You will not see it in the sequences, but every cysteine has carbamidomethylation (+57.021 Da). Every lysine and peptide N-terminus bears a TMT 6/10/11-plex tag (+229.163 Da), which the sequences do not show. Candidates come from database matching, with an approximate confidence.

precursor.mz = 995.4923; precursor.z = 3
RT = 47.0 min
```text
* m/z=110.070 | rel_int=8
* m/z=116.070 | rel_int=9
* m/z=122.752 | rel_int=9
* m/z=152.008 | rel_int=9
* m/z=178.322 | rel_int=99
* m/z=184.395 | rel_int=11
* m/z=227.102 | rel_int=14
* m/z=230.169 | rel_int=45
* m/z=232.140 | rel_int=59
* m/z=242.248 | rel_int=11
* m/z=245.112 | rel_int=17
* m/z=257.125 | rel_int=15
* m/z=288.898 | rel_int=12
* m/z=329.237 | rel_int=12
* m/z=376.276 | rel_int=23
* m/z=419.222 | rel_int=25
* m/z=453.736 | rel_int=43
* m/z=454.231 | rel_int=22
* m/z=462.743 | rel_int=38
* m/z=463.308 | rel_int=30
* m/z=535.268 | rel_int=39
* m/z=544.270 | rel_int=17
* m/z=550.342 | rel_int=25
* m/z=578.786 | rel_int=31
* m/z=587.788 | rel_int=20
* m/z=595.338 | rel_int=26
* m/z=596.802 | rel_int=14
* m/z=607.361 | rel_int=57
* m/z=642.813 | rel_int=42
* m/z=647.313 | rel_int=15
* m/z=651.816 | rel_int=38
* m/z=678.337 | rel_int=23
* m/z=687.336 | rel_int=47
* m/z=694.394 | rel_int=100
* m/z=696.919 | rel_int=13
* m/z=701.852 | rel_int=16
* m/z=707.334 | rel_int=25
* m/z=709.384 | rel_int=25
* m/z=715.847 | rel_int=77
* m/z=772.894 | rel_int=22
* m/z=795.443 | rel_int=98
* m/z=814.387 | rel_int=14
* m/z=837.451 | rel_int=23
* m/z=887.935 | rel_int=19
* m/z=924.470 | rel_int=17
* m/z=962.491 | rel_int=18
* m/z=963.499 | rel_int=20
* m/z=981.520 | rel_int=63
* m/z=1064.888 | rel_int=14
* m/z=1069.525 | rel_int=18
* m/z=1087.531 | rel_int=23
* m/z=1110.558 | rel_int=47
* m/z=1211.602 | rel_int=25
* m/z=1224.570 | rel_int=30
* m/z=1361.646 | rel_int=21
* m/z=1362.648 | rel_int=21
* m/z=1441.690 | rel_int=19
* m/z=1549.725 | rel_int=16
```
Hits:
#1 VEHNQSYSQAGITETEWTSGSSK, firm
Modified residues: only the fixed ones
Calculated monoisotopic mass: 2983.4565 Da
Error: -0.5 ppm
Explained intensity: 72%
Backbone bonds with an ion: 20 of 22
Species: Homo sapiens
Peak assignments:
ion	m/z
y5	694.394
y6	795.443
b11(2+)	715.847
y7	981.520
y4	607.361
b10(2+)	687.336
y8	1110.558
cleaved tag	230.169
b6-18(2+)	453.736
b9-18(2+)	642.813
b7-18(2+)	535.268
b9(2+)	651.816
b6(2+)	462.743
b8-18(2+)	578.786
y2	463.308
b3	595.338
y3	550.342
b11-17(2+)	707.334
b5(2+)	419.222
y9	1211.602
b4	709.384
b7	1087.531
b5	837.451
y1	376.276
b10-18(2+)	678.337
b6-17(2+)	454.231
y7-18	963.499
b8(2+)	587.788
y11	1441.690
b7-18	1069.525
b7(2+)	544.270
b6	924.470
int QAG	257.125
b13-17(2+)	814.387
b1	329.237
Imm-H	110.070

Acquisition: Sample origin: Homo sapiens. Sample conditions: material: cultured cells. Digestion enzyme: trypsin. Measured on Orbitrap Fusion Lumos (HCD).